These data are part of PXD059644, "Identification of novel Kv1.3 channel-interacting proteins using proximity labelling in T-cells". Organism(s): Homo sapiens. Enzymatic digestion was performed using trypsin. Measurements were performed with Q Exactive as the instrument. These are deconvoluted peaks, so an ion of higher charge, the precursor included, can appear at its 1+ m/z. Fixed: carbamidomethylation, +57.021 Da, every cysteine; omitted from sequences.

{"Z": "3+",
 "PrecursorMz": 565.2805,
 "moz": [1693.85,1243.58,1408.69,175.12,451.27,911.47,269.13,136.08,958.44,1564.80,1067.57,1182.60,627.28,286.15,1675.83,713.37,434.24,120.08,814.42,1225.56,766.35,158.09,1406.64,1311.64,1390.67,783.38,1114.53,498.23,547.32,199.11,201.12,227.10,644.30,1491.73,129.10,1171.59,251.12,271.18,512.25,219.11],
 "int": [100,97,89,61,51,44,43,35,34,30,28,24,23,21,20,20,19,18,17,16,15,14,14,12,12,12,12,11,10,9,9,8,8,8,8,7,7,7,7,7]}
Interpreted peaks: y(1) 175.12, y(3) 451.27, y(5) 713.37, y(6) 814.42, y(7) 911.47, y(8) 1067.57, y(9) 1182.60, y(10) 1311.64, y(11) 1408.69, y(12) 1564.80, b(2) 286.15, b(4) 512.25, b(5) 627.28, b(6) 783.38, b(10) 1243.58, b(11) 1406.64, y(1)-NH3 158.09, y(2)-NH3 271.18, y(3)-NH3 434.24, b(2)-NH3 269.13, b(6)-NH3 766.35, b(10)-H2O 1225.56, parent 1693.85, int. PT 199.11, int. PE 227.10, int. RPED 498.23, immonium F 120.08, immonium Y 136.08
Peptide candidates: {"ERPEDRPTFDYLR": 0.99}
Mods: none; Molecular formula: C74H112N22O24; Theoretical neutral mass: 1692.8220 Da; Precursor error: -1.4 ppm; Bonds covered: 11 of 12; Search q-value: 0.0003; Protein: Tyrosine-protein kinase Lck (LCK, P06239); Precursor neutral mass: 1692.820 Da; Order not shown by the fragments: F9-D10